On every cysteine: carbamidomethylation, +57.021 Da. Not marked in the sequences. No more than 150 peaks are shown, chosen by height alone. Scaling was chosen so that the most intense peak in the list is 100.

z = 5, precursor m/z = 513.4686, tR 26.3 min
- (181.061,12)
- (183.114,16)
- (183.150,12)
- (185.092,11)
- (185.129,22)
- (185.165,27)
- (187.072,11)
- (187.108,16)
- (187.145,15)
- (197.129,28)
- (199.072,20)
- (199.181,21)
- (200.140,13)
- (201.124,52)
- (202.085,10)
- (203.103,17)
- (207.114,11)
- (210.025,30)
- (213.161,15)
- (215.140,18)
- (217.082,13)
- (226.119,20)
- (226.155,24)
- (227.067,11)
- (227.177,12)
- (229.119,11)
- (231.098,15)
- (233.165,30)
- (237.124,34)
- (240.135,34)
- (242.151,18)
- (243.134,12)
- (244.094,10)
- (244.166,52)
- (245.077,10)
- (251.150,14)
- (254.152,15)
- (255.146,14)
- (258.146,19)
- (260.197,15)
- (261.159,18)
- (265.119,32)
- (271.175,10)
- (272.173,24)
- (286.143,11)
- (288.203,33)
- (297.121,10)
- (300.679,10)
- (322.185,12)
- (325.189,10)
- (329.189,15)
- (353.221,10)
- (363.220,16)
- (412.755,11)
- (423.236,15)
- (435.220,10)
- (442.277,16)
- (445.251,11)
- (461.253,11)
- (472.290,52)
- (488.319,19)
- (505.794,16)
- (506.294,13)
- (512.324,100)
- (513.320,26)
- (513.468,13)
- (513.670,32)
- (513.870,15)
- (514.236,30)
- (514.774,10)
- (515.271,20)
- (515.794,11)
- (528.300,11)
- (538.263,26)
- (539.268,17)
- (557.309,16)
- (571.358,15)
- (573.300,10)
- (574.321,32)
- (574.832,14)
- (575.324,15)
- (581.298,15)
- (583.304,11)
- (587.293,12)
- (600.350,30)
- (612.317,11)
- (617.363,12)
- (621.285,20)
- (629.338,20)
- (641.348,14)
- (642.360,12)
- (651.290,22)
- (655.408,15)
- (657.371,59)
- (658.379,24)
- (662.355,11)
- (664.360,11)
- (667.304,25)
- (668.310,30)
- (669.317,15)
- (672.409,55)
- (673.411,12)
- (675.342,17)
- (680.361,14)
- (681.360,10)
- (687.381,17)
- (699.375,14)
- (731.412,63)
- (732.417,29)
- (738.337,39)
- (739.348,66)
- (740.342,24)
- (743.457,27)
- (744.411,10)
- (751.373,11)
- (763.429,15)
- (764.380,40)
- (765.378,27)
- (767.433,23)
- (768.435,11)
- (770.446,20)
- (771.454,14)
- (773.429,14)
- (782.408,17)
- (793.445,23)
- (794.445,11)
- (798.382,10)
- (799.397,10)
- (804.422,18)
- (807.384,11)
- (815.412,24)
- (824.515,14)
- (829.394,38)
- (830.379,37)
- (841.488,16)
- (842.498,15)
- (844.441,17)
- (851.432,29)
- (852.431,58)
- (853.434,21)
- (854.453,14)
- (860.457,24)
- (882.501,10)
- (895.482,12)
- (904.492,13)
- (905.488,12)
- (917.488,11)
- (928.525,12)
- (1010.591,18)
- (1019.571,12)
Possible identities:
1. SLEDEGVKEDNSLHWARPQKPK | 90%
Elemental formula: C111H175N33O37
Error: +9.3 ppm
Matched intensity: 14%
Bond coverage: 7 of 21
Residues the ladder does not order: S1-L2, E3-V7, K8-D10, N11-L13, A16-K20, P21-K22
Assignments: 183.114 (b(2)-H2O); 201.124 (b(2)); 226.155 (y(2)-H2O); 242.151 (y(4)-NH3(2+)); 244.166 (y(2)); 412.755 (y(7)(2+)); 505.794 (y(8)(2+)); 506.294 (y(8)(2+)+i); 513.468 (precursor(5+)); 513.670 (precursor(5+)+i); 513.870 (precursor(5+)+2i); 574.321 (y(9)(2+)); 731.412 (y(12)(2+)); 824.515 (y(7)); 844.441 (y(14)-H2O(2+)); 917.488 (y(15)(2+)); 1010.591 (y(8))

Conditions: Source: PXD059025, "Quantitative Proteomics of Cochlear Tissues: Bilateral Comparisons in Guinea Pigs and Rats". Organisms in this study: Rattus norvegicus and Cavia porcellus. Sample details: run type: fraction series; material: cochlea (whole tissue); health: healthy; extract: SDS-PAGE in-gel trypsin digest; fraction: gel slice 2. Cleaved with trypsin. The spectra come from Q Exactive, and fragmentation was by HCD.